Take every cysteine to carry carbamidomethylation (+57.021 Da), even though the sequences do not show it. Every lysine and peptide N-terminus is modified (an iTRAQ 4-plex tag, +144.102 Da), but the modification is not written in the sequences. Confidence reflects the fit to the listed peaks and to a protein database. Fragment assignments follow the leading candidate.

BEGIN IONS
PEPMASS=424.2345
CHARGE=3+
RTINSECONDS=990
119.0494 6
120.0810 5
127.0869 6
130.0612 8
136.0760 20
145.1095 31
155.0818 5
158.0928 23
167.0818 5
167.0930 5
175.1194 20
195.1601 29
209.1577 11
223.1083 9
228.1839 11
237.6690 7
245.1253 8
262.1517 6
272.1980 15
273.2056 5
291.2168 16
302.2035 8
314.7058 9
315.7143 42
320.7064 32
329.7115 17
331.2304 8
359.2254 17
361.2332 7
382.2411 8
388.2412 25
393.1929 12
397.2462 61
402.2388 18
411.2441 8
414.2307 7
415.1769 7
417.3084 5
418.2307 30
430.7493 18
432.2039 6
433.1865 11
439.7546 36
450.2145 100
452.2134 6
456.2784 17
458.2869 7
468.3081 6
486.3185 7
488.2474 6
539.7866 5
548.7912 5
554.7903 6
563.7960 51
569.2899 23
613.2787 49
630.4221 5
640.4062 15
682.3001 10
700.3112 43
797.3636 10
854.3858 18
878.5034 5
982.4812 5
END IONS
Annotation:
* 175.1194 = y1
* 262.1517 = y2
* 393.1929 = y3
* 450.2145 = y4
* 613.2787 = y5
* 700.3112 = y6
* 797.3636 = y7
* 854.3858 = y8
* 417.3084 = b1
* 209.1577 = b1^2+
* 237.6690 = b2^2+
* 329.7115 = b4^2+
* 411.2441 = b5^2+
* 878.5034 = b6
* 439.7546 = b6^2+
* 548.7912 = b8^2+
* 158.0928 = y1-NH3
* 245.1253 = y2-NH3
* 432.2039 = y4-H2O
* 433.1865 = y4-NH3
* 682.3001 = y6-H2O
* 640.4062 = b4-H2O
* 320.7064 = b4-H2O^2+
* 402.2388 = b5-H2O^2+
* 430.7493 = b6-H2O^2+
* 539.7866 = b8-H2O^2+
* 418.2307 = prec-H2O^3+
* 127.0869 = GP-CO internal
* 155.0818 = GP internal
* 136.0760 = imm(Y)
* 145.1095 = tag ion
Plausible peptides:
* KGPSYGMSR | probable
Modifications: only the fixed ones; Elemental formula: C49[13C]6H91N15[15N]2O15S; Precursor error: +5.8 ppm; Matched intensity: 57%; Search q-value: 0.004; Source protein: Transgelin (TAGLN, Q01995); Protein positions: 4-12; Precursor neutral mass: 1269.682 Da; Specificity: one end was not made by the enzyme; Order not fixed by the main ion series: none

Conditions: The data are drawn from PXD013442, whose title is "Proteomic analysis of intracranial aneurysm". Sampled organism(s): Homo sapiens. The sample: material: brain vessel tissue; groups in itraq mix: control and three intracranial aneurysm subgroups (pooled). Digestion of the proteins employed trypsin. Measured on LTQ Orbitrap (HCD).